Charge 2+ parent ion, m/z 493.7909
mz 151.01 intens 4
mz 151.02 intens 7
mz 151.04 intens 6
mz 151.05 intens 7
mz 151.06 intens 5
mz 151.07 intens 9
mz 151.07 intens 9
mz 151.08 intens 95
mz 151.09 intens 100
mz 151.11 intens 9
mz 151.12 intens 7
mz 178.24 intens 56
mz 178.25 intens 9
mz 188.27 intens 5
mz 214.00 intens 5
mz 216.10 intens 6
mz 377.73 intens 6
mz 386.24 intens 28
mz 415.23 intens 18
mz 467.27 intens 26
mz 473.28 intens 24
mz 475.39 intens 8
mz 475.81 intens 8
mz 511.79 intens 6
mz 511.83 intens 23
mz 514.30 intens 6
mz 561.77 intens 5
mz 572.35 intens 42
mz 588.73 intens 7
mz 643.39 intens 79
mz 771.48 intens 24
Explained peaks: 216.10 -> b2, 377.73 -> y7-NH3²⁺, 386.24 -> y7²⁺, 415.23 -> b4, 473.28 -> y4, 514.30 -> b5, 572.35 -> y5, 643.39 -> y6, 771.48 -> y7
Sequence: SQKAVVQAR (prob. 0.99)
Modified residues: none | Monoisotopic mass: 985.5669 Da | Precursor mass error: +0.4 ppm | Share of listed intensity explained: 36% | Bond coverage: 4 of 8 | Protein match: Nuclear pore membrane glycoprotein 210 (NUP210, Q8TEM1) | Protein positions: 77-85 | Protein's organism: Homo sapiens | Order not fixed by the main ion series: S1-Q2, V6-R9

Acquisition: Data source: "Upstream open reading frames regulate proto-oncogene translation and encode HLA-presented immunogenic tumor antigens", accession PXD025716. The sample was obtained from Homo sapiens. Sample details: material: CD34-enriched hematopoietic progenitor cells from mobilized blood; clinical group: benign (no hematological malignancy); extract: HLA class I peptides (W6/32 immunoaffinity); method: nano-LC-MS/MS, Orbitrap Fusion Lumos, CID, positive. Was there a digestion step? No, the peptides were measured without protease treatment. Fragmentation | CID.